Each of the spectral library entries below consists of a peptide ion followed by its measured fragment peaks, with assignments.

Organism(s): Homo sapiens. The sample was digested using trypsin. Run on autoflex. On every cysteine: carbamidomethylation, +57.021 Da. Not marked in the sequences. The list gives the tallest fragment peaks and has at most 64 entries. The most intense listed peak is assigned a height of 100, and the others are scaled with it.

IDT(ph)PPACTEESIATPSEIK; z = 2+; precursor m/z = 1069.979
181.101 5
312.153 7 b3-H3PO4
314.136 8
315.202 25
399.228 5
405.102 6
410.132 7 b3
416.186 4
471.180 4
481.223 5
504.176 5
509.193 4
519.183 6
522.286 5
526.341 7
573.320 74 y5
574.313 5
574.332 8
578.298 4
592.246 4
618.263 7
646.248 9
654.375 5
674.370 30 y6
675.272 10 b6
737.323 15 b7-H3PO4
745.405 40 y7
775.289 5
816.879 7
816.897 4 y15++
839.378 4
856.412 7 y16-H2O++
858.408 4
858.489 7 y8
865.415 100 y16++
884.366 4
889.416 4
897.937 7
898.915 5
899.427 9
903.355 4
906.935 62 y17-H3PO4++
908.926 4
914.386 13
937.355 6
945.518 8 y9
953.403 4
957.422 6
959.499 5
963.871 6
964.451 4 y18-H3PO4++
983.374 5
1004.420 7 y18-H2O++
1017.479 5
1020.931 13
1020.982 7 p-H3PO4++
1023.459 5
1030.947 5
1050.455 6
1074.554 6 y10
1139.527 4
1203.614 6 y11
1240.543 5
1304.647 5 y12
How sure: 0.99